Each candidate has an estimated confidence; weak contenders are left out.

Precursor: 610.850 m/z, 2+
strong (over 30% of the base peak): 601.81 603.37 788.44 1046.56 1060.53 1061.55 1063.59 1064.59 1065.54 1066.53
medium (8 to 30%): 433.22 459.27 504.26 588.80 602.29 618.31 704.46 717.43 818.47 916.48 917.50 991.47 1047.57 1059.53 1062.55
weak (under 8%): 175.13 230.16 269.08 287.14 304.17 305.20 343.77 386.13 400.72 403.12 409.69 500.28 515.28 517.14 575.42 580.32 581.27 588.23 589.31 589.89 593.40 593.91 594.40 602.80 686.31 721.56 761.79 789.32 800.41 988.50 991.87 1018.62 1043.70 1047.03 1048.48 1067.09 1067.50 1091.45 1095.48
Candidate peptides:
1) [TMTpro]-QAVTNVER - 99%
Mods: a TMTpro tag on the N-terminus | Calculated mass: 1219.6845 Da | Backbone bonds with an ion: 7 of 7 | Species: Streptomyces formicae
What each peak is:
| m/z | ion |
|---|---|
| 175.13 | y1 |
| 287.14 | y2-NH3 |
| 304.17 | y2 |
| 403.12 | y3 |
| 433.22 | b1 |
| 500.28 | y4-NH3 |
| 504.26 | b2 |
| 575.42 | a3 |
| 601.81 | prec-H2O 2+ |
| 603.37 | b3 |
| 618.31 | y5 |
| 686.31 | b4-H2O |
| 704.46 | b4 |
| 717.43 | y6 |
| 788.44 | y7 |
| 789.32 | y7 M+1 |
| 800.41 | b5-H2O |
| 818.47 | b5 |
| 917.50 | b6 |
| 1018.62 | a7 |
| 1046.56 | b7 |

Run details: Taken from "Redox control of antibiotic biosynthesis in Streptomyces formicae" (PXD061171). Species sampled: Streptomyces formicae. Peptides were generated by digestion with trypsin. Instrument = Orbitrap Eclipse; fragmentation = CID. MS2 resolution: low (0.5 m/z tolerance).